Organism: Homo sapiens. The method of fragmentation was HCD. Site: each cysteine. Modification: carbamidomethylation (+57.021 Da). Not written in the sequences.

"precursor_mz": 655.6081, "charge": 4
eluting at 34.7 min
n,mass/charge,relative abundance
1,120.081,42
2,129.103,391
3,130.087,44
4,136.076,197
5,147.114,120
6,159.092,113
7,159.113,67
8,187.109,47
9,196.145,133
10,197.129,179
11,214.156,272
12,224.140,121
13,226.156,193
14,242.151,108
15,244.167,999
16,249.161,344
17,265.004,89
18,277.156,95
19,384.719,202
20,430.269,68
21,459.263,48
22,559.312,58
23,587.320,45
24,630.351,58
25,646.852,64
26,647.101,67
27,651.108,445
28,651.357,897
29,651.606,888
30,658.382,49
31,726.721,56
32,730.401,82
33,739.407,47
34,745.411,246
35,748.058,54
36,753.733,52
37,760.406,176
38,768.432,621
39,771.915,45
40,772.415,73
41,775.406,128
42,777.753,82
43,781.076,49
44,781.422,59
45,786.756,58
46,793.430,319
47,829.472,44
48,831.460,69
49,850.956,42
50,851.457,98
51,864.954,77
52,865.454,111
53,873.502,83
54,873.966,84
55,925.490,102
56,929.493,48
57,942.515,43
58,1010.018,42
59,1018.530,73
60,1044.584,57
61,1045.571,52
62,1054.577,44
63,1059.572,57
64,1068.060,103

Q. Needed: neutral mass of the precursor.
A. In daltons, 2618.403, from (m/z − 1.00728) × 4.

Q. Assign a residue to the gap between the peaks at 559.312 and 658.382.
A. The gap equals 99.070 and corresponds to valine (V), which has a residue mass of 99.068.

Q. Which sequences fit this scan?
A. QLVTGRTWKGTAFGGWKSVESVPK, probability 0.99

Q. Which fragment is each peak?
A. 120.08 (immonium F); 129.10 (y1-H2O); 130.09 (y1-NH3); 147.11 (y1); 159.09 (immonium W); 159.11 (SV-CO internal); 187.11 (SV internal); 197.13 (VP internal); 214.16 (a2); 224.14 (b2-H2O); 226.16 (y2-H2O); 242.15 (b2); 244.17 (y2); 430.27 (y4); 559.31 (y5); 587.32 (y11++); 651.11 (parent-H2O++++); 651.36 (parent-NH3++++); 651.61 (parent-NH3++++ isotope); 658.38 (y6); 726.72 (y20+++); 739.41 (b7-NH3); 745.41 (y7); 760.41 (y21+++); 771.92 (b15-H2O++); 772.42 (b15-NH3++); 775.41 (y15++); 793.43 (y22+++); 864.95 (b16-H2O++); 865.45 (b16-NH3++); 873.50 (y8); 873.97 (b16++); 925.49 (b8-NH3); 929.49 (b17-NH3++); 942.52 (b8)

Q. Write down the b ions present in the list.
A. b2, b8 and b16.

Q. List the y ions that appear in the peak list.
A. y1, y2, y4, y5, y6, y7, y8, y11, y15, y20, y21 and y22.

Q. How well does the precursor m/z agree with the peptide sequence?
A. Calculated m/z 655.6065 implies an error of +2.4 ppm.

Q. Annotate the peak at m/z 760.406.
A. Identity of m/z 760.406: y21+++ - the last 21 residues (TGRTWKGTAFGGWKSVESVPK), charge 3+.